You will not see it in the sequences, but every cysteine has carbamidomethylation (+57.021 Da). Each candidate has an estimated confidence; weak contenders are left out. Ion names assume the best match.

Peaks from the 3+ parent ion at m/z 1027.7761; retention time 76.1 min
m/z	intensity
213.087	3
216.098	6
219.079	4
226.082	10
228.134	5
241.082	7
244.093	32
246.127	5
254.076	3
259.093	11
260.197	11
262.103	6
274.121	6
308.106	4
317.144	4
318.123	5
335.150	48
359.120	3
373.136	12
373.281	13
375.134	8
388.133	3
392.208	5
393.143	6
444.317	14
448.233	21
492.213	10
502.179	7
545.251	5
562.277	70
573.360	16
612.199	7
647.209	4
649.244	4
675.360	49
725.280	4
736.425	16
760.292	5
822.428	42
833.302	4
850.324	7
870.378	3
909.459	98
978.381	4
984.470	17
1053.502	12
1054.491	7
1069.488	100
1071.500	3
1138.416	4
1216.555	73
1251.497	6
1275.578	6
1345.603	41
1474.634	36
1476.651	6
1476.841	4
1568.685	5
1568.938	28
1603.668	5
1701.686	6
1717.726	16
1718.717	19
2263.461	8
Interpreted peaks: y2 +CR = 335.150 | y3 +I = 448.233 | y4 +N = 562.277 | y5 +L = 675.360 | y6 +F = 822.428 | y7 +S = 909.459 | y8 +C = 1069.488 | y9 +F = 1216.555 | y10 +E = 1345.603 | y11 +E = 1474.634 | y13 +NE = 1717.726 | b3 +SSS = 262.103 | b4 +M = 393.143 | b5 +V = 492.213 | b8 +DNE = 850.324 | b9 +Q = 978.381 | b10 +C = 1138.416 | b11 +I = 1251.497 | y2-17 = 318.123 | y4-17 = 545.251 | b3-18 = 244.093 | b4-18 = 375.134 | b8-17 = 833.302 | SM internal = 219.079 | IN internal = 228.134 | EE-18 internal = 241.082 | CI-28 internal = 246.127 | EE internal = 259.093 | CI internal = 274.121 | FC internal = 308.106 | DNE internal = 359.120 | NEE internal = 373.136 | EEE internal = 388.133 | NEEE internal = 502.179 | y13 13C = 1718.717
Call: SSSMVDNEQCIINEEEFCSFLNICR - near certain, 99%
Modifications: only the fixed ones
Molecular formula: C126H197N35O47S4
Mass error: +2.6 ppm
Explained intensity: 77%
Backbone bonds with an ion: 18 of 24
Source protein: dihydropyrimidinase (A0A3Q0KI64)
Position in protein: 166-190
Organism: Schistosoma mansoni
Precursor neutral mass: 3080.306 Da
Residues whose order the peaks leave open: D6-E8, N13-E14, C24-R25

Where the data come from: The sample analysed here came from Schistosoma mansoni. Recorded for this sample: material: esophageal fragment; time: adult, 45 days after mouse infection. Proteins were digested with trypsin.